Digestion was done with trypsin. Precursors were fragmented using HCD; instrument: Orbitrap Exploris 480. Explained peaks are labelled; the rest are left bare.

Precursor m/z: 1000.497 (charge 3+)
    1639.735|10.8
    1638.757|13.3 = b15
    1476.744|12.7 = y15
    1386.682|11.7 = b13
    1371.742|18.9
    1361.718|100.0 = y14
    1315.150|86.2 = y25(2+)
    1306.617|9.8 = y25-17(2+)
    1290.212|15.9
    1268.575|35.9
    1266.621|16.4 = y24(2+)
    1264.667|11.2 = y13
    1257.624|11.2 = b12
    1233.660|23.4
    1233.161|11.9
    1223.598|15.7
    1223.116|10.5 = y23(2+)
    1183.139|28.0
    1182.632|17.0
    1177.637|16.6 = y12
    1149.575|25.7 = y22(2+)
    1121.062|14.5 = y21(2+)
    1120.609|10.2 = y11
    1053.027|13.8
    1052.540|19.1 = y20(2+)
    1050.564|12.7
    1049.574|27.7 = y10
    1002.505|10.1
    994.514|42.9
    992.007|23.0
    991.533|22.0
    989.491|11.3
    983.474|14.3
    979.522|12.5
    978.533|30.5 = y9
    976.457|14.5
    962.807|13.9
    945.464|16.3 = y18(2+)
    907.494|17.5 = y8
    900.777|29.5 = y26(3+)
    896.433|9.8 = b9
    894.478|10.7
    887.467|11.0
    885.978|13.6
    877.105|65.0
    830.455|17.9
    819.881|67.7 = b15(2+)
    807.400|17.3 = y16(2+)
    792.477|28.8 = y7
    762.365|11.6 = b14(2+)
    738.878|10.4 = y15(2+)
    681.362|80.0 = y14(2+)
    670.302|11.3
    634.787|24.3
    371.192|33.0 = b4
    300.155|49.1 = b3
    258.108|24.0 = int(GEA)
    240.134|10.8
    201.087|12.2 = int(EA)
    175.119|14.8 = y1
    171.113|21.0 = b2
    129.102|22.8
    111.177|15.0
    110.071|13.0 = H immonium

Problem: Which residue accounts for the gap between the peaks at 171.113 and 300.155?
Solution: The distance between the peaks is 129.042, which fits the residue mass of glutamate (E), 129.043.

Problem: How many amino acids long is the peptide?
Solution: The peptide has 29 residues.

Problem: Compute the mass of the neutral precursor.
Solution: Neutral mass: 2998.469 Da; formula: (m/z − 1.00728) × 3.

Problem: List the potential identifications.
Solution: LGEAPSFGHTIFEHDPSGAAADAYLKAAR, probability 99%